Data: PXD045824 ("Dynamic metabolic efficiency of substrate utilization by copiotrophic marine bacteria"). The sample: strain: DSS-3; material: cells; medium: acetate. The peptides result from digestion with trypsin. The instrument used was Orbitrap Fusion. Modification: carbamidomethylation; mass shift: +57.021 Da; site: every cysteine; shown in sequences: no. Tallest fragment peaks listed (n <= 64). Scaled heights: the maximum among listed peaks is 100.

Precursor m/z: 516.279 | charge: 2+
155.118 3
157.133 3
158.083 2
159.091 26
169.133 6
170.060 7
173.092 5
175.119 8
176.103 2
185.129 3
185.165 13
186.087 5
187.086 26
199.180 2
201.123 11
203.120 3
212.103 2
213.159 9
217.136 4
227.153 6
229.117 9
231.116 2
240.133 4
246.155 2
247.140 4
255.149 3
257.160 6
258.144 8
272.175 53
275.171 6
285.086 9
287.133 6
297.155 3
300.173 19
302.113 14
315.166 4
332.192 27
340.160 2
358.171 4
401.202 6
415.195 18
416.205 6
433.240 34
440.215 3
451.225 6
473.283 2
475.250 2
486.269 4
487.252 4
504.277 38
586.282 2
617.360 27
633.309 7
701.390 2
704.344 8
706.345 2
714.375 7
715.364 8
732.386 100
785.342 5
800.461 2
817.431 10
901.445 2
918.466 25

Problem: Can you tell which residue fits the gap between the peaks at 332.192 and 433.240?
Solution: The spacing comes out at 101.048. That corresponds to threonine (T), residue mass 101.048.

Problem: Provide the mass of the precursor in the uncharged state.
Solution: The neutral mass is 1030.543 Da, from (m/z − 1.00728) × 2.

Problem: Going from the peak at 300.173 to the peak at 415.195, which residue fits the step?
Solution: Spacing 115.022 -> aspartate (D), residue mass 115.027.

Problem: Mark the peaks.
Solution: internal IA-CO = 157.133, immonium W = 159.091, internal AT = 173.092, internal IA = 185.129, internal GQ = 186.087, internal DI-CO = 201.123, internal DI = 229.117, y(2)-H2O = 257.160, y(2)-NH3 = 258.144, a(2) = 272.175, y(2) = 275.171, internal TGQ = 287.133, b(2) = 300.173, internal WD = 302.113, y(3)-NH3 = 315.166, y(3) = 332.192, internal ATGQ = 358.171, internal DIAT = 401.202, b(3) = 415.195, y(4) = 433.240, y(8)-NH3++ = 451.225, y(5)-H2O = 486.269, y(5)-NH3 = 487.252, y(5) = 504.277, y(6) = 617.360, y(7)-H2O = 714.375, y(7)-NH3 = 715.364, y(7) = 732.386, y(8)-NH3 = 901.445, y(8) = 918.466

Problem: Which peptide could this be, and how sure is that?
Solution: LWDIATGQK
Chance of being right: 99%